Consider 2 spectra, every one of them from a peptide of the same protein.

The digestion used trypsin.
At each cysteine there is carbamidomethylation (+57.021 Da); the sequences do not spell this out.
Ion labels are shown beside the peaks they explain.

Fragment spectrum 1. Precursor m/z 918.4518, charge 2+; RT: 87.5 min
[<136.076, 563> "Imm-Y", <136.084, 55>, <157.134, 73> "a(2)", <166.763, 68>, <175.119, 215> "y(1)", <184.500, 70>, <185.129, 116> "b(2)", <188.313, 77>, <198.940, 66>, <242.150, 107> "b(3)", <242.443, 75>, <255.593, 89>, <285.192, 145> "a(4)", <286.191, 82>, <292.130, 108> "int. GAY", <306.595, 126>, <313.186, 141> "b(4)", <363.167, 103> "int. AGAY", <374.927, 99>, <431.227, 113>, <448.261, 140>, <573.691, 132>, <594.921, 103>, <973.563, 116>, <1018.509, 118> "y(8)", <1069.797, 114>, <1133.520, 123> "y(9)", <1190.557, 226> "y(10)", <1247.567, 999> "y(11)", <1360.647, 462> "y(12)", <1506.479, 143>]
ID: LAGAYLGGDENNEMLIR
Confidence: 0.99

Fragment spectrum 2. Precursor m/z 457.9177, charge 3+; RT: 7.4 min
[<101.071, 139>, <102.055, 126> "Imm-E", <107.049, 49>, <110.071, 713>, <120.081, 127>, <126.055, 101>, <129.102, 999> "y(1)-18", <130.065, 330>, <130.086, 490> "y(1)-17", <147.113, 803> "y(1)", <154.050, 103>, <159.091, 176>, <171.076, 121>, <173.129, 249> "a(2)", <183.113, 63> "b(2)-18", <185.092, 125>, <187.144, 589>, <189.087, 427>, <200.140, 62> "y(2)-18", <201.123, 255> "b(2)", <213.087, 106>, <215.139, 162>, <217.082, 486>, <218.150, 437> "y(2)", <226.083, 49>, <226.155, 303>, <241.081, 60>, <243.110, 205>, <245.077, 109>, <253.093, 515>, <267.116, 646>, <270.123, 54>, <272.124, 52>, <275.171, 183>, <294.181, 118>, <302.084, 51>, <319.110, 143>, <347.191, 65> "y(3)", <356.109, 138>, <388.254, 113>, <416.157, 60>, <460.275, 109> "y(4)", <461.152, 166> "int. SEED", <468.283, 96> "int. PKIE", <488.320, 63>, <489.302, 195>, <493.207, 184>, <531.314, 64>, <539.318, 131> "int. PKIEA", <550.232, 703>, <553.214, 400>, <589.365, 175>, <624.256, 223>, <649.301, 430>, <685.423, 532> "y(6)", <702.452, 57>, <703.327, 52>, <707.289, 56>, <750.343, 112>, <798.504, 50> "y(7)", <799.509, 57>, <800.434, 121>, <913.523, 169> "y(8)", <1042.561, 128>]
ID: ISEEDLPKIEAK
Confidence: 0.99

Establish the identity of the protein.
Threonine--tRNA ligase (thrS, P56071, Helicobacter pylori).

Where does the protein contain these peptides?
ISEEDLPKIEAK (91-102), LAGAYLGGDENNEMLIR (176-192).

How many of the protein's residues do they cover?
Coverage = 29/612 residues = 5%.